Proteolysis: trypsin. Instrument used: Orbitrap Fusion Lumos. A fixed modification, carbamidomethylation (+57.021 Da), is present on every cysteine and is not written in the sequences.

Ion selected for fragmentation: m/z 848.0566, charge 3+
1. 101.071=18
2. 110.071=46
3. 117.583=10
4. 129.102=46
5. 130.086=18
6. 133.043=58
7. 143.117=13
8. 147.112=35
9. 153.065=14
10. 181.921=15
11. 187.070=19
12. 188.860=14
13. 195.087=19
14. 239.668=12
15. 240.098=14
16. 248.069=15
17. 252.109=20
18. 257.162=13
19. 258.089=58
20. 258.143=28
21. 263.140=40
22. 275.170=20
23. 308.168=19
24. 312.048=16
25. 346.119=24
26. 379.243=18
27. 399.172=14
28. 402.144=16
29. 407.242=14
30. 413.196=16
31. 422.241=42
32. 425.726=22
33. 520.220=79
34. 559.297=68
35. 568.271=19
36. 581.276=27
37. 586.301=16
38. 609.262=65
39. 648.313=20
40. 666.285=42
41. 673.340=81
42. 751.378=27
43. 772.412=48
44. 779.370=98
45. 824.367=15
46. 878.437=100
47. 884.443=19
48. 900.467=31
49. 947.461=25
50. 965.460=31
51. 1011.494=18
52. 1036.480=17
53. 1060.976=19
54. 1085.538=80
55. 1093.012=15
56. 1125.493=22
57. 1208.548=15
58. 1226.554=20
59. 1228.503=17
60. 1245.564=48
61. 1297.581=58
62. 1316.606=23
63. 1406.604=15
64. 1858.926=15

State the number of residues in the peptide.
A total of 23 residues.

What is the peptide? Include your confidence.
GEDGLHGIVSCTACGQQVNHFQK
Chance of being right: 99%

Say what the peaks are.
101.071 is immonium Q; 110.071 is immonium H; 129.102 is y1-H2O; 130.086 is y1-NH3; 133.043 is immonium C(cam); 147.112 is y1; 187.070 is b2; 195.087 is int(HG); 248.069 is int(SC); 252.109 is int(NH); 257.162 is y2-H2O; 258.143 is y2-NH3; 275.170 is y2; 308.168 is int(GLH); 346.119 is int(CGQ); 407.242 is int(HGIV); 413.196 is int(HFQ); 422.241 is y3; 559.297 is y4; 609.262 is b6; 666.285 is b7; 673.340 is y5; 772.412 is y6; 779.370 is b8; 824.367 is y14-NH3++; 878.437 is b9; 900.467 is y7; 947.461 is b10-H2O; 965.460 is b10; 1011.494 is y8-NH3; 1060.976 is b20++; 1085.538 is y9; 1125.493 is b11; 1208.548 is b12-H2O; 1226.554 is b12; 1245.564 is y10; 1297.581 is b13; 1316.606 is y11